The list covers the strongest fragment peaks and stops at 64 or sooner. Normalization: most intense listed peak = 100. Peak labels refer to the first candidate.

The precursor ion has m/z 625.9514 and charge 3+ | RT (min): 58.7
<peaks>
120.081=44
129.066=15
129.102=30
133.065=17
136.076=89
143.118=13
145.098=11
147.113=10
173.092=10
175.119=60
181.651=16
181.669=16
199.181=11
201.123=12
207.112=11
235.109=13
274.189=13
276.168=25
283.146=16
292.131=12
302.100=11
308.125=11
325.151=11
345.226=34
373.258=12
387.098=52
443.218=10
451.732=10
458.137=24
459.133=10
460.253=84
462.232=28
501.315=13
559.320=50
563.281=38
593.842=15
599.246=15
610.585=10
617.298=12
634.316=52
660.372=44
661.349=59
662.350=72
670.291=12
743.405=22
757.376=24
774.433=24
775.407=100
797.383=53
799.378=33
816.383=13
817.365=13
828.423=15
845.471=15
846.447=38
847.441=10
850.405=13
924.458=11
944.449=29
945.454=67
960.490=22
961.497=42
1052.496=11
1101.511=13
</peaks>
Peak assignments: 136.08 = Y immonium | 175.12 = y(1) | 308.13 = b(3) | 345.23 = y(3) | 443.22 = y(4)-NH3 | 460.25 = y(4) | 559.32 = y(5) | 599.25 = b(5) | 660.37 = y(6) | 670.29 = b(6) | 757.38 = y(7)-H2O | 775.41 = y(7) | 828.42 = y(8)-H2O | 846.45 = y(8) | 1101.51 = y(11)-H2O
Best candidate: SGYQYASGDTADTVDVAR
ID confidence: near certain, 99%
Mods: none | Chemical formula: C78H118N22O32 | Calculated monoisotopic mass: 1874.8282 Da | Error: +2.2 ppm | Backbone bonds with an ion: 10 of 17 | Protein's organism: Mycobacterium tuberculosis | Order not fixed by the main ion series: S1-Y3, Q4-Y5, S7-T10, V16-A17
Likely interfering peptide: MKDGQQQIFYATGETR (3+), giving 276.17 = y(2) | 462.23 = y(4) | 563.28 = y(5) | 634.32 = y(6) | 797.38 = y(7) | 944.45 = y(8)

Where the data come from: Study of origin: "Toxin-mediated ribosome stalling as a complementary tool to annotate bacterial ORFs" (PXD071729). Species: Mycobacterium tuberculosis H37Rv. Protein cleavage by trypsin. Run on Orbitrap Eclipse.